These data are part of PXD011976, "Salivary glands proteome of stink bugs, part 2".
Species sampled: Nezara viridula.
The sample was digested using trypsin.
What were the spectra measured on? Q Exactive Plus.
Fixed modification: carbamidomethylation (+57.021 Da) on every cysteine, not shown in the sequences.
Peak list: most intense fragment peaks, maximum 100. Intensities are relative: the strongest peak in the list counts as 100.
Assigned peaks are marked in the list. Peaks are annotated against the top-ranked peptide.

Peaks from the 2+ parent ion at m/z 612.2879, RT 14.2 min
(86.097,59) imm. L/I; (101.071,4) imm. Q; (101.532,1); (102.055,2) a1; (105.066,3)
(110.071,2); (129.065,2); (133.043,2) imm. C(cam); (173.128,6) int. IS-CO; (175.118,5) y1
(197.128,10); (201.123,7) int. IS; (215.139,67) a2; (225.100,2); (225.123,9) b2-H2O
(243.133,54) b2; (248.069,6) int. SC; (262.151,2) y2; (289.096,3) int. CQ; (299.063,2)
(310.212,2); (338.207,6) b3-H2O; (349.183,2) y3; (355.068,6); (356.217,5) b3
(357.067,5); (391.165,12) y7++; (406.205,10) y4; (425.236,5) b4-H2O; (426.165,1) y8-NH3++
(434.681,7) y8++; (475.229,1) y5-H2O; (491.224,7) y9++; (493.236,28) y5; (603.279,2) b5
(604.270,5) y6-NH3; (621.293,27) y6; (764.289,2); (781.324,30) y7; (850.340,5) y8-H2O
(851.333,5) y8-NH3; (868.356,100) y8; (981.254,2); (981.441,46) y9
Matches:
1. EIISCQSGSSR (confidence 99%)
Modifications: only the fixed ones; Elemental formula: C47H82N16O20S; Error: +0.0 ppm; Share of listed intensity explained: 93%; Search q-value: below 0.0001; From protein: Cullin-associated NEDD8-dissociated protein 1 (NEZAVI_LOCUS14288, A0A9P0MXR8); Protein positions: 910-920